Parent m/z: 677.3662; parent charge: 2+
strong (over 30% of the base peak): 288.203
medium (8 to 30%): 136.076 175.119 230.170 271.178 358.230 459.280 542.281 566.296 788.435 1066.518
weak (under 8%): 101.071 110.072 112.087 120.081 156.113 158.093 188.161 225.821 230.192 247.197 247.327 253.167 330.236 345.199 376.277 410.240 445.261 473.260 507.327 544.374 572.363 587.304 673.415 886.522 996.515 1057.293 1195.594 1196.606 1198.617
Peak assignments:
175.12 y1 +R
288.20 y2 +I
566.30 y4 +YD
996.52 y8
358.23 b1 +(+229.16)-Q
459.28 b2 +T
572.36 b3 +L
673.42 b4 +T
788.44 b5 +D
1066.52 b7 +YD
158.09 y1-NH3
271.18 y2-NH3
330.24 a1
544.37 a3
101.07 imm Q
112.09 imm R-NH3
136.08 imm Y
230.17 whole tag
Possible identities:
#1 (+229.16)-QTLTDYDIR | secure
Modifications: a TMT 6/10/11-plex tag on the N-terminus; Calculated monoisotopic mass: 1352.7139 Da; Precursor error: +2.9 ppm; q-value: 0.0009; Observed mass: 1352.718 Da

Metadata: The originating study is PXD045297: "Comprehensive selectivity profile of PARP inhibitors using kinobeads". Species of origin: Homo sapiens. The sample: material: lysate mix of HEK293, K-562, HepG2 cells and placenta; method: kinobeads pull-down, TMT labelled. Digestion was done with trypsin.